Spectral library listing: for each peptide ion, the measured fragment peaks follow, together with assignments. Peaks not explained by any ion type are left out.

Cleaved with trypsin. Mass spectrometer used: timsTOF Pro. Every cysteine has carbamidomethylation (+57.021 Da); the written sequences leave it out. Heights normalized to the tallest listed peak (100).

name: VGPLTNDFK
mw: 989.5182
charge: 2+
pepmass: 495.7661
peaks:
• 215.139;4% (internal LT)
• 268.165;6% (internal GPL)
• 294.180;24% (y2)
• 329.183;4% (internal LTN)
• 409.212;7% (y3)
• 417.723;9% (y7++)
• 506.221;5% (y4-NH3)
• 523.253;23% (y4)
• 541.259;14% (internal PLTND)
• 582.314;4% (b6)
• 624.297;99% (y5)
• 680.330;6% (b7-NH3)
• 688.325;5% (internal PLTNDF)
• 719.371;33% (y6-H2O)
• 720.350;4% (y6-NH3)
• 737.381;100% (y6)
• 834.436;24% (y7)
• 874.424;6% (y8-NH3)
• 891.456;50% (y8)
//
Estimated confidence: 0.99

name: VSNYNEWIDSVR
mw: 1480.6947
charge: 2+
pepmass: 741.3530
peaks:
• 278.114;5% (internal NY)
• 301.150;5% (b3)
• 361.219;11% (y3)
• 407.155;10% (internal YNE)
• 589.330;44% (y5)
• 690.276;4% (b6-NH3)
• 732.841;10% (p-NH3++)
• 775.410;100% (y6)
• 886.440;15% (y7-H2O)
• 904.449;46% (y7)
• 1000.479;9% (y8-H2O)
• 1018.493;31% (y8)
• 1181.554;30% (y9)
• 1295.609;6% (y10)
• 1382.633;16% (y11)
//
Estimated confidence: 0.99